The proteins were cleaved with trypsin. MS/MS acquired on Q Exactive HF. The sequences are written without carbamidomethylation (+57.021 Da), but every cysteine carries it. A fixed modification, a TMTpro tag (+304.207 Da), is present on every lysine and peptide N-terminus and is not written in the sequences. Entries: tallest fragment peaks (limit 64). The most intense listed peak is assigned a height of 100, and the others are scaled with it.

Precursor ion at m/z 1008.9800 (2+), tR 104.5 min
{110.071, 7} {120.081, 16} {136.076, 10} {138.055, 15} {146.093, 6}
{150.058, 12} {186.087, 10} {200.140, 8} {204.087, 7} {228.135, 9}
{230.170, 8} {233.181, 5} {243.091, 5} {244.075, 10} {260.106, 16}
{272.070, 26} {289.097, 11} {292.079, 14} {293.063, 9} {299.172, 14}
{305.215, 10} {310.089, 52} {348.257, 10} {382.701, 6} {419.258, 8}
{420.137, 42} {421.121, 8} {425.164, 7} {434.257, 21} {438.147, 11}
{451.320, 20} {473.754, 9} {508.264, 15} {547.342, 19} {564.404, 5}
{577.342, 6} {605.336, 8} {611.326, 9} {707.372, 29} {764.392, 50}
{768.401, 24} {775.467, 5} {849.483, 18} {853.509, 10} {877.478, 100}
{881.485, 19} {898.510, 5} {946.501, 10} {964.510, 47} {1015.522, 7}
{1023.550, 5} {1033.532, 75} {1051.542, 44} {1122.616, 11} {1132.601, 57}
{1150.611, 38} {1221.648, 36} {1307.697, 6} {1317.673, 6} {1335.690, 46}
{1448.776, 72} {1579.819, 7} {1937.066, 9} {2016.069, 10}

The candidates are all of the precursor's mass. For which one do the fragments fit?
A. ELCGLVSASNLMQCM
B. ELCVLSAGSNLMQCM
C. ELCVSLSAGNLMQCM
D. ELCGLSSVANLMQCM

Answer: D

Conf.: 99%
Peak annotations: {"150.058": "y1+", "186.087": "int(AN)", "200.140": "int(NL-CO)", "228.135": "int(NL)", "260.106": "int(MQ)", "289.097": "int(QC)", "292.079": "y2-H2O+", "299.172": "int(ANL)", "305.215": "whole tag", "310.089": "y2+", "420.137": "y3-H2O+", "421.121": "y3-NH3+", "434.257": "b1+", "438.147": "y3+", "547.342": "b2+", "707.372": "b3+", "764.392": "b4+", "849.483": "a5+", "877.478": "b5+", "946.501": "b6-H2O+", "964.510": "b6+", "1023.550": "a7+", "1033.532": "b7-H2O+", "1051.542": "b7+", "1122.616": "a8+", "1132.601": "b8-H2O+", "1150.611": "b8+", "1221.648": "b9+", "1307.697": "a10+", "1317.673": "b10-H2O+", "1335.690": "b10+", "1448.776": "b11+", "1579.819": "b12+"}